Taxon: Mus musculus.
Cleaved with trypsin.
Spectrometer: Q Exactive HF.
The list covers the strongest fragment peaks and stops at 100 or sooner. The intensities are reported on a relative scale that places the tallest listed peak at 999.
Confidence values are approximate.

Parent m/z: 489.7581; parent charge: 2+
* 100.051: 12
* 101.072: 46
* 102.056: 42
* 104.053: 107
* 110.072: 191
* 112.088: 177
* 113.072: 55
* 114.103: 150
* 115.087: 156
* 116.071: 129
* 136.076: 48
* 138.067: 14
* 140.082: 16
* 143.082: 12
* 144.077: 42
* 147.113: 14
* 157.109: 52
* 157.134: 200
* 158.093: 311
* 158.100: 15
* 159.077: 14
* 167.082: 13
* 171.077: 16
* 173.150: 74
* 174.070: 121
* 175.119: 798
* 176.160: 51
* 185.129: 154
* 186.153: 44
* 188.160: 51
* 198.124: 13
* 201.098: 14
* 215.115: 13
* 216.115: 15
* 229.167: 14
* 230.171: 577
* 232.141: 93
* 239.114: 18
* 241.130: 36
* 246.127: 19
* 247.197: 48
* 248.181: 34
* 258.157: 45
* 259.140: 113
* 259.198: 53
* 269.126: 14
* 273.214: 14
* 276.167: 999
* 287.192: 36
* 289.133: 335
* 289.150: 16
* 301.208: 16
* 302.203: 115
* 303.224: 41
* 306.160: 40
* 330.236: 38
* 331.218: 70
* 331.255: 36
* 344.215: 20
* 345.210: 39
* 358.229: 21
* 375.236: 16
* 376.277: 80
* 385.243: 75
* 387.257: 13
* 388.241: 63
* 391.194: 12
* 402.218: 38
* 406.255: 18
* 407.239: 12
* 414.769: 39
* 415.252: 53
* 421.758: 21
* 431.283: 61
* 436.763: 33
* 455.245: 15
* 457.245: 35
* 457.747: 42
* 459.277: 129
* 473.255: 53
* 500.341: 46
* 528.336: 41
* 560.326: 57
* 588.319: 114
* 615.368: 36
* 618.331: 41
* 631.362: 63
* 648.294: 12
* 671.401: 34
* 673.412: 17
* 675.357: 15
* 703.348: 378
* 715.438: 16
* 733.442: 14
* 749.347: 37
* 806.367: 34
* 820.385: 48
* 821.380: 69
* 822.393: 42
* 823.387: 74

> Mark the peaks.
y1 +R at 175.119 | y2 +T at 276.167 | y3 +D at 391.194 | y6 +GAE at 648.294 | b1 +(+229.16)-T at 331.218 | b2 +G at 388.241 | b3 +A at 459.277 | b4 +E at 588.319 | b5 +D at 703.348 | y1-H2O at 157.109 | y1-NH3 at 158.093 | y2-H2O at 258.157 | y2-NH3 at 259.140 | a1 at 303.224 | a3 at 431.283 | a4 at 560.326 | a5 at 675.357 | E immonium at 102.056 | R-NH3 immonium at 112.088 | whole tag at 230.171

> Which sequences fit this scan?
{"(+229.16)-TGAEDTR": "very high, 99%"}

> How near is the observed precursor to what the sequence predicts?
The calculated m/z comes out at 489.7563, for an error of +3.6 ppm.